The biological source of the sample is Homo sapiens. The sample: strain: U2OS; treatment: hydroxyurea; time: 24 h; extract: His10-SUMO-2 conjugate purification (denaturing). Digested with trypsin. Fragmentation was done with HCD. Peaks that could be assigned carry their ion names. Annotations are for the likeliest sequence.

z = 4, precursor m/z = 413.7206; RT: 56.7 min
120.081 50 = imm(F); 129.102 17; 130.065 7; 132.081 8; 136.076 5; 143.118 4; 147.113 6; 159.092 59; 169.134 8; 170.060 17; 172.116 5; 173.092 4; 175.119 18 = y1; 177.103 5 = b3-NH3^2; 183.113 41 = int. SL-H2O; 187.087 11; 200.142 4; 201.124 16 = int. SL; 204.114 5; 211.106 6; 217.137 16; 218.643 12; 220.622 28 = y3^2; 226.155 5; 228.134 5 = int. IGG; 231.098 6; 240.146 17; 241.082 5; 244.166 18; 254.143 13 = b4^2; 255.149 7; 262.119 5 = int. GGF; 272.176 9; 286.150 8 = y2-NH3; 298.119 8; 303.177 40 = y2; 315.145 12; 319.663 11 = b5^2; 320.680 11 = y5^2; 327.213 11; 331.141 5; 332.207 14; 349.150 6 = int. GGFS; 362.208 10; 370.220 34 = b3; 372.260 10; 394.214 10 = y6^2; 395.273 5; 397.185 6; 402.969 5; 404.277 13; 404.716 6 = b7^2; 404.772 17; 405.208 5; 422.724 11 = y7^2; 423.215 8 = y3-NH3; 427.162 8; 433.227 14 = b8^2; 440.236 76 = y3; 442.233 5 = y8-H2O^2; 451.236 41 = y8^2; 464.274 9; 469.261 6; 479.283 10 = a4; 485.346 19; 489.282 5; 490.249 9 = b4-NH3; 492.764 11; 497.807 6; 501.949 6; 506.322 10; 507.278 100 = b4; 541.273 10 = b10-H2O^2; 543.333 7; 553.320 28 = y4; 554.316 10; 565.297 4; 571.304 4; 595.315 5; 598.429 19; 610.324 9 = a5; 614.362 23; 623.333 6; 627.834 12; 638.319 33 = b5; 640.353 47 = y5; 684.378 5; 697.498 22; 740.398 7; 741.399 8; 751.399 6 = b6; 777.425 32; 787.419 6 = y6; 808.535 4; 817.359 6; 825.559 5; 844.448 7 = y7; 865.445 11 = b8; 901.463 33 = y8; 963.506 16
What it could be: {"[Carbamyl]-GLRHMIGGFSLHQR": "very strong"}
Elemental formula: C71H114N26O18S
Theoretical neutral mass: 1650.8525 Da
Precursor mass error: +0.5 ppm
Matched intensity: 54%
Bond coverage: 11 of 13
From protein: Zinc finger protein 445 (ZNF445, P59923)
Protein positions: 436-449
Species: Homo sapiens